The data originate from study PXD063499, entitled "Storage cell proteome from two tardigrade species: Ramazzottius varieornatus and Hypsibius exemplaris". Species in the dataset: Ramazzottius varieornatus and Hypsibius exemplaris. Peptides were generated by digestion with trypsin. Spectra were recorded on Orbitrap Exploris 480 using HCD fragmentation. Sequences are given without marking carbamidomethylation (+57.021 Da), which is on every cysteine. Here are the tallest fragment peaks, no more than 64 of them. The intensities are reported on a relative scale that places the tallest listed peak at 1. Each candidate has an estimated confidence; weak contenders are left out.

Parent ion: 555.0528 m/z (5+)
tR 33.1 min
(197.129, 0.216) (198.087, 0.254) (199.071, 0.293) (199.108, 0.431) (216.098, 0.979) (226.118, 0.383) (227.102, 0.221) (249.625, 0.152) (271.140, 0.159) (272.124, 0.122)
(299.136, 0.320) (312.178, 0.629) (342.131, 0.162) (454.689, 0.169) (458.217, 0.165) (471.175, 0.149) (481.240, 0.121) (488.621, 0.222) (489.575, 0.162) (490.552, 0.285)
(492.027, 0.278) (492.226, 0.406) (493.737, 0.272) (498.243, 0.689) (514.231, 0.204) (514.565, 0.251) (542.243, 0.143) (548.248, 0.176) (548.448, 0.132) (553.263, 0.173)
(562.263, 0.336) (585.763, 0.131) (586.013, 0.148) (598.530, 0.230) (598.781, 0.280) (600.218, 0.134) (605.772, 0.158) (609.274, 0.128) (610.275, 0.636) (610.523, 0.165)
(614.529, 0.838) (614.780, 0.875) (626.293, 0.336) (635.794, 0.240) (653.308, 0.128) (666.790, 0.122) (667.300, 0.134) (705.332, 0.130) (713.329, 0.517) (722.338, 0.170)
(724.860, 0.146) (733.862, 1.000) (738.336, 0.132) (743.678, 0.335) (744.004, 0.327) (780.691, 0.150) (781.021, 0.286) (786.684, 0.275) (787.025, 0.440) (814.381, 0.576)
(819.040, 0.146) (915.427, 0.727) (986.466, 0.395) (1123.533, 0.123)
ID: NTTPEDEEM(ox)NKPVFHATTSQGEHR
Match confidence: 99%
Mods: oxidation on M9
Calculated mass: 2770.2253 Da
Matched intensity: 59%
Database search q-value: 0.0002
Taxon: Ramazzottius varieornatus
Measured neutral mass: 2770.228 Da
Residues the ladder does not order: N1-T2, E7-K11, P12-V13, G21-E22, H23-R24
Marked peaks:
mz,ion
197.13,internal PV
198.09,b2-H2O
199.07,b2-NH3
199.11,internal TP
216.10,b2
227.10,internal PE
249.63,y4++
299.14,b3-H2O
312.18,y2
342.13,internal PED
458.22,y8++
471.18,internal PEDE
489.58,y13+++
493.74,y9++
498.24,y4
553.26,y10-H2O++
562.26,y10++
600.22,internal PEDEE
609.27,y5-NH3
626.29,y5
635.79,y11++
705.33,y18+++
713.33,y6
724.86,y13-H2O++
733.86,y13++
743.68,y19+++
786.68,y20+++
787.03,y20+++ 13C
814.38,y7
819.04,y21+++
915.43,y8
986.47,y9
1123.53,y10